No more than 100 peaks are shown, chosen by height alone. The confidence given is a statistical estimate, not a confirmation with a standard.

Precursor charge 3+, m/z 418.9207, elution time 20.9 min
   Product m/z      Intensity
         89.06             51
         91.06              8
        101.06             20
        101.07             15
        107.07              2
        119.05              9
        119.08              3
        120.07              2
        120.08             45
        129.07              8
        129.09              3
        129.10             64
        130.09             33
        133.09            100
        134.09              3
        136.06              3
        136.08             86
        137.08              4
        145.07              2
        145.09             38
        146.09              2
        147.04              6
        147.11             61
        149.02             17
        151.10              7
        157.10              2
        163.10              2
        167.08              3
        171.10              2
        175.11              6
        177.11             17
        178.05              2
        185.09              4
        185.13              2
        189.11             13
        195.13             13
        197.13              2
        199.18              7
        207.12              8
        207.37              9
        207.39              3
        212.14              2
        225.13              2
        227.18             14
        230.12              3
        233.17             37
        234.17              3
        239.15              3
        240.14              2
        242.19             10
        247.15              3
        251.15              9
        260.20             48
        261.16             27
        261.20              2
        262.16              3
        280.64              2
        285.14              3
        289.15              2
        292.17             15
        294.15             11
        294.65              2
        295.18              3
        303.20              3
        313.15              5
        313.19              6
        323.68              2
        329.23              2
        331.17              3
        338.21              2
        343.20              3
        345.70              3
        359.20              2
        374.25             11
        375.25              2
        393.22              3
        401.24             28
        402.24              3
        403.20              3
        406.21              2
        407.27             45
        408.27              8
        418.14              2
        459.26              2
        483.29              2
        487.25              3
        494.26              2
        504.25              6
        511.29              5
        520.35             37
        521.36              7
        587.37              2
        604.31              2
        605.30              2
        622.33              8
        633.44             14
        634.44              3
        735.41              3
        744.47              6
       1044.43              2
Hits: {"YKTTQLLFLK": "99%"}
Modifications: none
Formula: C61H99N13O15
Backbone bonds with an ion: 8 of 9
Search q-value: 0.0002
From protein: E3 UFM1-protein ligase 1 (UFL1, O94874)
Location: 288-297
Organism: Homo sapiens
Measured neutral mass: 1253.740 Da
What each peak is: y1 at 147.11 | y2 at 260.20 | y3 at 407.27 | y4 at 520.35 | y5 at 633.44 | b2 at 292.17 | b3 at 393.22 | b4 at 494.26 | b5 at 622.33 | b6 at 735.41 | y1-H2O at 129.10 | y1-NH3 at 130.09 | y2-H2O at 242.19 | y6-NH3 at 744.47 | b5-H2O at 604.31 | b5-NH3 at 605.30 | internal TTQ-H2O at 313.15 | internal TTQ at 331.17 | internal TQL at 343.20 | internal LLF at 374.25 | internal KTTQ at 459.26 | Q immonium at 101.07 | F immonium at 120.08 | Y immonium at 136.08 | Y immonium M+1 at 137.08 | internal LLF M+1 at 375.25 | y3 M+1 at 408.27 | y4 M+1 at 521.36 | y5 M+1 at 634.44

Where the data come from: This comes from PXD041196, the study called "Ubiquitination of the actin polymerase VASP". This sample is of Homo sapiens origin. The study maps ubiquitination sites on the actin polymerase VASP. Myc-tagged human VASP was expressed in HEK293 cells treated with the proteasome inhibitor MG-132, immunoprecipitated, gel-purified and digested with ArgC or trypsin to identify ubiquitinated lysines. Sample conditions: strain: HEK293; material: immunoprecipitated Myc-VASP gel band; genotype: overexpression of Myc-tagged human VASP; treatment: MG-132; dose: 10 µM; time: 1 h; extract: Myc immunoprecipitation. Enzymatic digestion was performed using trypsin. Note that the data were acquired on Q Exactive HF with HCD fragmentation.